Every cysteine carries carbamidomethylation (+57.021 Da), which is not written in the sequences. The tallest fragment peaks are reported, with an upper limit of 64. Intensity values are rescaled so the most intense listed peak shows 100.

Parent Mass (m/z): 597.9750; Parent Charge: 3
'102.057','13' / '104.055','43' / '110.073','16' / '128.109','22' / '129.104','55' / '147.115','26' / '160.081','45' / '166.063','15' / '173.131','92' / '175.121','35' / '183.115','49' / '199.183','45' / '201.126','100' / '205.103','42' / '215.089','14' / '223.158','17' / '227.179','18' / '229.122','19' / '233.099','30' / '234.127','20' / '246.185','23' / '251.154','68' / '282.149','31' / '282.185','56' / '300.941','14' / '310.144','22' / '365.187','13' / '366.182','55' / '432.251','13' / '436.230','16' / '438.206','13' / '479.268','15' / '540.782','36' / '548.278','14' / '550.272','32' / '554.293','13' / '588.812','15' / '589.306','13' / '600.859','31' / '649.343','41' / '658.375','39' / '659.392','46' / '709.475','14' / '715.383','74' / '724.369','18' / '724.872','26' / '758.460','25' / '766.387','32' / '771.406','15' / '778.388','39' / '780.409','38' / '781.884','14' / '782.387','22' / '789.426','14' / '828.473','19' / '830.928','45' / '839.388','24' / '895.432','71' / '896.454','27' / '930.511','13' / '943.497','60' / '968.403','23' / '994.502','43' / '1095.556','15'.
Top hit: MTEDN[Deamidated]GKLDQVKGEVK (confidence 0.85)
Modifications: deamidation on N5
Calculated monoisotopic mass: 1790.8720 Da
Matched intensity: 23%
Protein: CsbD family protein (CKN69_06385, A0A2R8A3H7)
Protein positions: 1-16
Observed mass: 1790.903 Da
Order not shown by the fragments: E3-D4, G6-K12, G13-E14
Peak labels:
129.104  y(1)-H2O
830.928  y(15)++
104.055  immonium M
205.103  a(2)
658.375  y(12)++
780.409  y(14)++
600.859  y(11)++
233.099  b(2)
896.454  parent++
147.115  y(1)
246.185  y(2)
771.406  y(14)-H2O++
215.089  b(2)-H2O
102.057  immonium E
432.251  y(4)
554.293  y(15)+++

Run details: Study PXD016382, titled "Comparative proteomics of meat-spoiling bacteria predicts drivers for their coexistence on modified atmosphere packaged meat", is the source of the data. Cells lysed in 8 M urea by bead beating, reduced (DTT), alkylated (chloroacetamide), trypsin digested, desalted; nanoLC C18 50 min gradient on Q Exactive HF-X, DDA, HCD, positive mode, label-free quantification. Conditions of this sample: material: bacterial cells; medium: meat simulation medium; time: exponential growth phase. Digestion: trypsin. The mass spectrometer used was Q Exactive HF-X, with HCD as the fragmentation method.